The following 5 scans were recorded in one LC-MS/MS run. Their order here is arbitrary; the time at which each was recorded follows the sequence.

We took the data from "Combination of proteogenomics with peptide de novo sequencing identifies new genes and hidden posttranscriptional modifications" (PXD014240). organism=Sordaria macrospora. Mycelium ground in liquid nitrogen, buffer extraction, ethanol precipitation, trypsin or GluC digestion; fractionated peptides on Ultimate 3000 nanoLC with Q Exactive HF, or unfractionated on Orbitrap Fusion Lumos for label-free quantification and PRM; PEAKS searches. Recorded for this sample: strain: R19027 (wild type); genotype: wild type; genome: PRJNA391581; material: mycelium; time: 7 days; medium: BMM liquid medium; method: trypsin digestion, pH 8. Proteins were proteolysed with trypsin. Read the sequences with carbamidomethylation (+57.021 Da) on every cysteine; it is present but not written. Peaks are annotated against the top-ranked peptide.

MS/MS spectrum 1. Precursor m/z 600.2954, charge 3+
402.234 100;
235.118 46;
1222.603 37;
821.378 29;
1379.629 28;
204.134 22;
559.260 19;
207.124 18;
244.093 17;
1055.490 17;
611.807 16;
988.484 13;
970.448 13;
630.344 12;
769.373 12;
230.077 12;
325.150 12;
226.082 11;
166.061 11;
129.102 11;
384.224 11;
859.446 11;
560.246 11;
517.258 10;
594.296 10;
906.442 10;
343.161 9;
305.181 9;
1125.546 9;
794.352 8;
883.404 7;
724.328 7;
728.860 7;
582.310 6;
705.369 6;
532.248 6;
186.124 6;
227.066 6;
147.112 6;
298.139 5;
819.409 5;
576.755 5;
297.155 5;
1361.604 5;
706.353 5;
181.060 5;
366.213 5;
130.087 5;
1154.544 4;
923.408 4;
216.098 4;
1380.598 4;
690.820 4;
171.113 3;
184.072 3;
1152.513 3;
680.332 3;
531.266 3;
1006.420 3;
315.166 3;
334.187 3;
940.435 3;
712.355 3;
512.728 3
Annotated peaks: 147.112 (y1 +K); 204.134 (y2 +G); 305.181 (y3 +T); 402.234 (y4 +P); 517.258 (y5 +D); 630.344 (y6 +L); 859.446 (y8 +TQ); 988.484 (y9 +E); 1125.546 (y10 +H); 1222.603 (y11 +P); 611.807 (y11(2+)); 680.332 (y12(2+) +H); 728.860 (y13(2+) +P); 244.093 (b2 +QD); 343.161 (b3 +V); 940.435 (b8); 129.102 (y1-18); 130.087 (y1-17); 186.124 (y2-18); 384.224 (y4-18); 226.082 (b2-18); 227.066 (b2-17); 325.150 (b3-18); 559.260 (b5-18); 560.246 (b5-17); 794.352 (b7-17); 923.408 (b8-17); 512.728 (b9-17(2+)); 1152.513 (b10-17); 576.755 (b10-17(2+)); 1379.629 (b12-18); 216.098 (a2); 315.166 (a3); 594.296 (p-18(3+)); 207.124 (internal-PH-28); 235.118 (internal-PH); 334.187 (internal-VPH); 706.353 (internal-PHETQL)
Proposed peptides:
  QDVPHPHETQLDPTGK - 0.99
Recorded at 18.8 min

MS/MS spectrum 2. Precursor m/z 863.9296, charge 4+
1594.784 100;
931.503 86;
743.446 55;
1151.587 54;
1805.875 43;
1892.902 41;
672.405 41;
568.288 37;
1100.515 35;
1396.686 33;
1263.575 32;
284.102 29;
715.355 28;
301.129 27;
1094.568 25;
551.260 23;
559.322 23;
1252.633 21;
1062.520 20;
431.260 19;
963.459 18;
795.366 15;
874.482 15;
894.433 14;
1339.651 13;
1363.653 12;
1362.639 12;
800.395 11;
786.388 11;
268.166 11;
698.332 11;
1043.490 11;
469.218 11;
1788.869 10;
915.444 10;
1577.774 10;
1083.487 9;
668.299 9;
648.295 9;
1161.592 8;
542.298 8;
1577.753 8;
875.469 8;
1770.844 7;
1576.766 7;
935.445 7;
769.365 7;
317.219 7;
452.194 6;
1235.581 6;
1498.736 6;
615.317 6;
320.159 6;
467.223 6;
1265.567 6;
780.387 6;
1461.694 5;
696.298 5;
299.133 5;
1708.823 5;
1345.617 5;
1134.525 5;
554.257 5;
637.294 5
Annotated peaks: 317.219 (y3 +GIK); 431.260 (y4 +N); 559.322 (y5 +Q); 672.405 (y6 +L); 743.446 (y7 +A); 874.482 (y8 +M); 931.503 (y9 +G); 1094.568 (y10 +Y); 1151.587 (y11 +G); 1252.633 (y12 +T); 1339.651 (y13 +S); 1396.686 (y14 +G); 1594.784 (y16 +PT); 1708.823 (y17 +N); 1805.875 (y18 +P); 1892.902 (y19 +S); 1576.766 (y31(2+)); 301.129 (b2 +WN); 469.218 (b4 +PA); 568.288 (b5 +V); 715.355 (b6 +F); 786.388 (b7 +A); 915.444 (b8 +E); 1043.490 (b9 +Q); 1100.515 (b10 +G); 1263.575 (b11 +Y); 1362.639 (b12 +V); 1461.694 (b13 +V); 542.298 (y5-17); 1577.753 (y16-17); 1788.869 (y18-17); 894.433 (y18-18(2+)); 284.102 (b2-17); 452.194 (b4-17); 551.260 (b5-17); 698.332 (b6-17); 769.365 (b7-17); 1083.487 (b10-17); 1345.617 (b12-17); 1235.581 (a11); 268.166 (internal-PAV); 299.133 (internal-SPN); 320.159 (internal-GYV); 467.223 (internal-PNPTG); 554.257 (internal-PNPTGS); 615.317 (internal-PAVFAE); 1363.653 (b12+i)
Proposed peptides:
  WNPAVFAEQGYVVVSPNPTGSTGYGMALQNGIK - 0.99
Recorded at 91.1 min

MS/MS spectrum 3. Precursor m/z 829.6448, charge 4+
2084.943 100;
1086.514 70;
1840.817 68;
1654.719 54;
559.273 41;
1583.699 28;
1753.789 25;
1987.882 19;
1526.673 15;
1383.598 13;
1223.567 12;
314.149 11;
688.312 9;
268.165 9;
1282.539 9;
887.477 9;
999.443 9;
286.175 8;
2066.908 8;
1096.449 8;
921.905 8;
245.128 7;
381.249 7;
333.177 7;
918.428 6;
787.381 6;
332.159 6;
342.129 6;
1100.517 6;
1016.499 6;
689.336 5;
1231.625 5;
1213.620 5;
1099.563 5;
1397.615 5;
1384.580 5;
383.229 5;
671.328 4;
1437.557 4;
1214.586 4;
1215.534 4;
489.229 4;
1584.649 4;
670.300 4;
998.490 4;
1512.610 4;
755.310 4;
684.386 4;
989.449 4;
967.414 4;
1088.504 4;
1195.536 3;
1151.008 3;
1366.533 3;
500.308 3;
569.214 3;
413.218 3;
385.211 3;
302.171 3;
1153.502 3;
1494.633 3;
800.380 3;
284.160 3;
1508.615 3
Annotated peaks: 333.177 (y3 +DAK); 559.273 (y5 +PE); 688.312 (y6 +E); 787.381 (y7 +V); 918.428 (y8 +M); 989.449 (y9 +A); 1086.514 (y10 +P); 1223.567 (y11 +H); 1383.598 (y12 +C); 1583.699 (y14 +AE); 1654.719 (y15 +A); 1753.789 (y16 +V); 1840.817 (y17 +S); 1987.882 (y18 +F); 2084.943 (y19 +P); 286.175 (b3 +VVS); 500.308 (b5 +LT); 887.477 (b9); 1231.625 (b12 +ETN); 670.300 (y6-18); 1494.633 (y13-18); 2066.908 (y19-18); 268.165 (b3-18); 381.249 (b4-18); 684.386 (b7-18); 1099.563 (b11-18); 1213.620 (b12-18); 1214.586 (b12-17); 245.128 (internal-PF); 284.160 (internal-SLT-18); 302.171 (internal-SLT); 314.149 (internal-PFS-18); 332.159 (internal-PFS); 342.129 (internal-PED)
Proposed peptides:
  VVSLTTTNAETNPFSVAAECHPAMVEPEDAK - 0.99
Recorded at 66.0 min

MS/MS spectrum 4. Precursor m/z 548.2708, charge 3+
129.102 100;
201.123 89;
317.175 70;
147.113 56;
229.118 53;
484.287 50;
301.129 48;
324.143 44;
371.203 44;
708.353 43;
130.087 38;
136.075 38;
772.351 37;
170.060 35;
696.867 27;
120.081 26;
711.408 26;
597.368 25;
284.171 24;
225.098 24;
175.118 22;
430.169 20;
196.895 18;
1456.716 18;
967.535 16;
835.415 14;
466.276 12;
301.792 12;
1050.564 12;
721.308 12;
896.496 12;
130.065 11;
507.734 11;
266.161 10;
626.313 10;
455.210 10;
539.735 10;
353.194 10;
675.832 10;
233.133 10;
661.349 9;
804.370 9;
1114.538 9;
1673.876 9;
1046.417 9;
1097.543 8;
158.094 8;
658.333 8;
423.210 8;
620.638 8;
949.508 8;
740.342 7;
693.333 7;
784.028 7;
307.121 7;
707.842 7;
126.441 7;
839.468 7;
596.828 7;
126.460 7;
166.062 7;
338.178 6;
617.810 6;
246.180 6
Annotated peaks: 147.113 (y1 +K); 284.171 (y2 +H); 371.203 (y3 +S); 484.287 (y4 +L); 597.368 (y5 +L); 711.408 (y6 +N); 839.468 (y7 +Q); 967.535 (y8 +Q); 626.313 (y10(2+) +HM[+15.9949]); 707.842 (y11(2+) +Y); 229.118 (b2 +VE); 1046.417 (b8); 129.102 (y1-18); 130.087 (y1-17); 266.161 (y2-18); 353.194 (y3-18); 466.276 (y4-18); 949.508 (y8-18); 1050.564 (y9-64); 1097.543 (y9-17); 617.810 (y10-17(2+)); 740.342 (b12-17(2+)); 201.123 (a2); 225.098 (internal-SH); 301.129 (internal-YH); 430.169 (internal-EYH); 136.075 (imm(Y))
Proposed peptides:
  VEYHM[+15.9949]QQNLLSHK - 0.99
Recorded at 21.7 min

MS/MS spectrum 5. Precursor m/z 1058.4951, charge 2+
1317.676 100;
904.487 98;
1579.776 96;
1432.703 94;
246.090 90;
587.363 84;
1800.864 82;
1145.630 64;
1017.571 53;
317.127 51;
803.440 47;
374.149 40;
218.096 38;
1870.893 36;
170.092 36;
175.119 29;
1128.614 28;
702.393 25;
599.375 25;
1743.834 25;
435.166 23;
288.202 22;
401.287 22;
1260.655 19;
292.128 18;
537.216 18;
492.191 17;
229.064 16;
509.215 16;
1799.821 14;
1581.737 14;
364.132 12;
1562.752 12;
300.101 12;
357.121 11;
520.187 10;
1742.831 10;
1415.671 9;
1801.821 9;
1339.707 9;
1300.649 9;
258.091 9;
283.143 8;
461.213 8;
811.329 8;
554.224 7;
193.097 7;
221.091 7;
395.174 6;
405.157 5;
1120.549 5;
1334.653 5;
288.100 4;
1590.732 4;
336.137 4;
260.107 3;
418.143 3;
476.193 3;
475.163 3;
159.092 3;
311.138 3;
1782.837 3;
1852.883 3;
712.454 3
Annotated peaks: 175.119 (y1 +R); 288.202 (y2 +L); 401.287 (y3 +L); 587.363 (y4 +W); 702.393 (y5 +D); 803.440 (y6 +T); 904.487 (y7 +T); 1017.571 (y8 +L); 1145.630 (y9 +Q); 1260.655 (y10 +D); 1317.676 (y11 +G); 1432.703 (y12 +D); 1579.776 (y13 +F); 1742.831 (y14 +Y); 1870.893 (y16 +AG); 246.090 (b2 +NM); 317.127 (b3 +A); 374.149 (b4 +G); 537.216 (b5 +Y); 1300.649 (y11-17); 1415.671 (y12-17); 1562.752 (y13-17); 1782.837 (y15-17); 1852.883 (y16-18); 229.064 (b2-17); 300.101 (b3-17); 357.121 (b4-17); 520.187 (b5-17); 218.096 (a2); 509.215 (a5); 193.097 (internal-GY-28); 221.091 (internal-GY); 260.107 (internal-MAG); 283.143 (internal-YF-28); 292.128 (internal-AGY); 311.138 (internal-YF); 159.092 (imm(W))
Proposed peptides:
  NMAGYFDGDQLTTDWLLR - 0.99
Recorded at 92.3 min